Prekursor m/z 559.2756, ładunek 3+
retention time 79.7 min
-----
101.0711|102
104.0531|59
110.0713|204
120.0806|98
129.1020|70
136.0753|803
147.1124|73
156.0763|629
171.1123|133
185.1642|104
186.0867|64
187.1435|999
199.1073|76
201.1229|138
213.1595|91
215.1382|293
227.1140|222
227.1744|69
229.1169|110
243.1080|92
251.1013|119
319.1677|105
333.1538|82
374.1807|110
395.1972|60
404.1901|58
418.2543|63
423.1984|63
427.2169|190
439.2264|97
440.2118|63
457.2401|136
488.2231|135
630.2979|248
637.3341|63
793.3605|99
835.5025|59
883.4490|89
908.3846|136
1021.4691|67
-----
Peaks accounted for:
110.0713: H immonium
120.0806: F immonium
136.0753: Y immonium
156.0763: y1
171.1123: int(IG)
186.0867: int(AN)
187.1435: a2
199.1073: int(PT)
201.1229: int(LD-CO)
215.1382: b2
227.1140: y2
229.1169: int(LD)
243.1080: int(GAN)
333.1538: int(ANF)
374.1807: y3
404.1901: int(AANF)
427.2169: int(PTLD)
439.2264: b5-H2O
440.2118: b5-NH3
457.2401: b5
488.2231: y4
630.2979: y6
637.3341: b7-H2O
793.3605: y7
883.4490: b9
908.3846: y8
1021.4691: y9
Sequence: TIGANPTLDYAANFAH - 0.99
Chemical formula: C75H110N20O24 | Monoisotopic mass: 1674.8002 Da | Intensity explained: 84% | Backbone bonds with an ion: 10 of 15 | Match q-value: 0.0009 | Source protein: Citrate synthase (AXG93_4776s1100, A0A176VS79) | Residues: 224-239 | Taxon: Marchantia polymorpha | Termini: one end was not made by the enzyme

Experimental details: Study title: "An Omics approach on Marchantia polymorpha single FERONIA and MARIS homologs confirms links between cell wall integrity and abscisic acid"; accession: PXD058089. Organism: Marchantia polymorpha. Peptides were produced with trypsin as the protease. Instrument = Q Exactive Plus; fragmentation = HCD.